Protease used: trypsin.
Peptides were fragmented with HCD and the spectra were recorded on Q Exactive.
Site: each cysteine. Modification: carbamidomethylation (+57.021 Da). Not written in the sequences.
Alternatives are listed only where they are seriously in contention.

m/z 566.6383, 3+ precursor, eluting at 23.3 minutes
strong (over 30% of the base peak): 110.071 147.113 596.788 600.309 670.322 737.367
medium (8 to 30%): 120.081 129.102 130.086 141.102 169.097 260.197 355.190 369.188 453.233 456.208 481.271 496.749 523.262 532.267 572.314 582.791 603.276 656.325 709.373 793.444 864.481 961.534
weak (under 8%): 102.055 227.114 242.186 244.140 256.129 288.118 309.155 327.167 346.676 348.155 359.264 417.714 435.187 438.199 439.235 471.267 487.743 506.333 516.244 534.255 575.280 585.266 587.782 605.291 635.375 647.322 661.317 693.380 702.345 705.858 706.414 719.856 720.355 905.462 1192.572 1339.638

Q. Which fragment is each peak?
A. 102.06 imm. E; 110.07 imm. H; 120.08 imm. F; 129.10 y1-H2O; 130.09 y1-NH3; 141.10 int PA-CO; 147.11 y1; 169.10 int PA; 227.11 b2-NH3; 242.19 y2-H2O; 244.14 b2; 256.13 int PAS; 260.20 y2; 288.12 int SAE; 327.17 int PASA; 348.16 int AEF; 359.26 y3; 369.19 b6²⁺; 417.71 b7²⁺; 435.19 int SAEF; 453.23 b8²⁺; 456.21 int PASAE; 471.27 b4; 481.27 y9²⁺; 487.74 b9-H2O²⁺; 496.75 b9²⁺; 506.33 y4; 523.26 b10-H2O²⁺; 532.27 b10²⁺; 572.31 a5; 587.78 b11-H2O²⁺; 596.79 b11²⁺; 600.31 b5; 603.28 int PASAEF; 635.38 y5; 661.32 b12-H2O²⁺; 670.32 b12²⁺; 706.41 y6; 709.37 a6; 719.86 b13²⁺; 720.36 b13²⁺+i; 737.37 b6; 793.44 y7; 864.48 y8; 905.46 b8; 961.53 y9; 1192.57 b11; 1339.64 b12

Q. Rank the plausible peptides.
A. SRVQEHPASAEFVLK
Match confidence: confident, 99%